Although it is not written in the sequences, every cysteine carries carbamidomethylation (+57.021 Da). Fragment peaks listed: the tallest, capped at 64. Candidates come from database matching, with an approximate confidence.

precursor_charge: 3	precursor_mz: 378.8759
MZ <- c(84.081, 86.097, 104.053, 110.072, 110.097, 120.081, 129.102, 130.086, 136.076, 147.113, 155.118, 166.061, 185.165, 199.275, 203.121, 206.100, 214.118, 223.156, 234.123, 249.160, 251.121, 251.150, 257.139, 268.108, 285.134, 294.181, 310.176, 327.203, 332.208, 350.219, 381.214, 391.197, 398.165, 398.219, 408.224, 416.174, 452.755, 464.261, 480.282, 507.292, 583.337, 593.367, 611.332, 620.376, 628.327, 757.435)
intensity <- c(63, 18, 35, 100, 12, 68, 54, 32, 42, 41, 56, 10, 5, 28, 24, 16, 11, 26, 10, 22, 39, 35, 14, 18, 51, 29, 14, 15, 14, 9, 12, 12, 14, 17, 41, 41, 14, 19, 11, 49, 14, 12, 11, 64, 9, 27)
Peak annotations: y1 +K at 147.113 | y2 +F at 294.181 | y3 +N at 408.224 | y4 +V at 507.292 | y5 +L at 620.376 | y6 +H at 757.435 | y7++ +F at 452.755 | b5 at 628.327 | y1-H2O at 129.102 | y1-NH3 at 130.086 | y3-NH3 at 391.197 | a2 at 203.121 | internal VN at 214.118 | internal HL-CO at 223.156 | internal HL at 251.150 | internal FH-CO at 257.139 | internal FH at 285.134 | internal LVN at 327.203 | internal HLV at 350.219 | internal FHL at 398.219 | internal MFH at 416.174 | internal HLVN at 464.261 | Imm-K-NH3 at 84.081 | Imm-L/I at 86.097 | Imm-M at 104.053 | Imm-H at 110.072 | Imm-F at 120.081
Leading candidate: VMFHLVNFK
Reliability: 99%
Mods: none | Theoretical neutral mass: 1133.6056 Da | Error: +0.3 ppm | Share of listed intensity explained: 72% | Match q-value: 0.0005 | Precursor neutral mass: 1133.606 Da | Order not fixed by the main ion series: V1-M2

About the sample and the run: Species: Rattus norvegicus. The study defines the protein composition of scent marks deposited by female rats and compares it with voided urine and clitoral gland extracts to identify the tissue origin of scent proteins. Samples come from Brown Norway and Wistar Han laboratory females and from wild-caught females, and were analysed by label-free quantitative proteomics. Experimental condition: method: nanoLC-MS/MS, data-dependent acquisition, label-free. The sample was digested using trypsin.